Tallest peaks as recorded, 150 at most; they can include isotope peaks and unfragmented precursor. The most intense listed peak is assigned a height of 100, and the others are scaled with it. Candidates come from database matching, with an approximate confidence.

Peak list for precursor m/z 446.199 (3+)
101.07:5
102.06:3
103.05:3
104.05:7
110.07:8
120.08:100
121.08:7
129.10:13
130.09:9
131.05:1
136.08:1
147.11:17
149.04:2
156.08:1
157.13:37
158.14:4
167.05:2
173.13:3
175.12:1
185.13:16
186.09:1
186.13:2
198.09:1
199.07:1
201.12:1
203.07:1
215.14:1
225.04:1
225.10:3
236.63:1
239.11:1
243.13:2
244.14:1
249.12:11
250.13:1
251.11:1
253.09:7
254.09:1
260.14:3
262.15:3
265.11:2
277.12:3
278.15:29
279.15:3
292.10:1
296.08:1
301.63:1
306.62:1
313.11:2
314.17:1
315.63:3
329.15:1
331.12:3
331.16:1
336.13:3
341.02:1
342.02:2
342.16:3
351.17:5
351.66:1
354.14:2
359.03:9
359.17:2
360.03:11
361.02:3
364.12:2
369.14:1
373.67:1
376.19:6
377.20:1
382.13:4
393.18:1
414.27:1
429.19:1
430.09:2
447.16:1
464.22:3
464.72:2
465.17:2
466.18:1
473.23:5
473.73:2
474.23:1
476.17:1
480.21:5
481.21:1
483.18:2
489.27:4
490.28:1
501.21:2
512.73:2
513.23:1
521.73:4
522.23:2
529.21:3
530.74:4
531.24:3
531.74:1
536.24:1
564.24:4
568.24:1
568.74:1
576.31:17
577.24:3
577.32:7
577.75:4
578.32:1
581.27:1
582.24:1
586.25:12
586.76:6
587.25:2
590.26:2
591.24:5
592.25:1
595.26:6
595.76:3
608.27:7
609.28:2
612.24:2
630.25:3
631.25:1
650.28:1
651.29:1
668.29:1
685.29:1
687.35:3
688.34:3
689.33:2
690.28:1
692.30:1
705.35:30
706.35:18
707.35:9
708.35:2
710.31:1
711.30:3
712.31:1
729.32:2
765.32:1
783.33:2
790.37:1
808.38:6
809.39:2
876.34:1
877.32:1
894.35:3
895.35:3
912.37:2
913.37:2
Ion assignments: no assignments
Leading candidate: unknown

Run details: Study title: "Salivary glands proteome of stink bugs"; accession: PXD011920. Comparative proteomics of salivary glands from two phytophagous stink bugs, the invasive brown marmorated stink bug and the native southern green stink bug, to characterise salivary proteins potentially involved in plant-insect interactions. Salivary glands were dissected from mature females of each species and analysed by LC-MS/MS. Sample details: material: salivary glands (mature females); extract: soluble protein, trypsin digest. Proteins were subjected to digestion with trypsin. The instrument used was Q Exactive Plus.